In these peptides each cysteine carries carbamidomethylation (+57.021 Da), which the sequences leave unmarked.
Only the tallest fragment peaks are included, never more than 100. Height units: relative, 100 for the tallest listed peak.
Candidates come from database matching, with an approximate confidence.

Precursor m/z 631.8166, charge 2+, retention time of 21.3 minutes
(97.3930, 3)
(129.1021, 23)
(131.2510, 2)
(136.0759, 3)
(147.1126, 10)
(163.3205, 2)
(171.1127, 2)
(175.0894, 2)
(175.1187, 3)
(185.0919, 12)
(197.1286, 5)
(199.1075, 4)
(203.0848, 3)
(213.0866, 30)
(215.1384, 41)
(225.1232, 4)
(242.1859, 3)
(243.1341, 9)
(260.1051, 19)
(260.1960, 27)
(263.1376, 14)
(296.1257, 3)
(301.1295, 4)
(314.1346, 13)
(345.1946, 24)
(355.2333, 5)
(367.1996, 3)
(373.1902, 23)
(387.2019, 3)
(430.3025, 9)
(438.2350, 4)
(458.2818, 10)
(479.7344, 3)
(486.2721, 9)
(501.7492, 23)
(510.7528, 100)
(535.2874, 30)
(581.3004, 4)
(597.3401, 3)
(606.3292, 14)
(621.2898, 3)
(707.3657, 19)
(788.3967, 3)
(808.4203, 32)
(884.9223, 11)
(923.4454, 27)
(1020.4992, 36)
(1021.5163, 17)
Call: ELPDTTAPAGYK (prob. 99%)
Theoretical neutral mass: 1261.6190 Da
Mass error: -0.3 ppm
Intensity explained: 67%
Backbone bonds with an ion: 9 of 11
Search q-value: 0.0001
Observed mass: 1261.619 Da
Stretches of unproven order: E1-L2, G10-Y11
Explained peaks:
510.7528	y10++
215.1384	a2
1020.4992	y10
808.4203	y8
213.0866	int(PD)
535.2874	y5
923.4454	y9
501.7492	y10-H2O++
129.1021	y1-H2O
707.3657	y7
606.3292	y6
314.1346	int(PDT)
185.0919	int(PD-CO)
147.1126	y1
243.1341	b2
438.2350	y4
225.1232	b2-H2O
296.1257	int(PDT-H2O)
367.1996	y3
136.0759	immonium Y

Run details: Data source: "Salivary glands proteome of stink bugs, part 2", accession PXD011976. The sample was sourced from Nezara viridula. Conditions of this sample: material: salivary glands; sex and stage: mature female; extract: soluble protein extract, trypsin digest. Enzymatic digestion was performed using trypsin. The instrument used was Q Exactive Plus.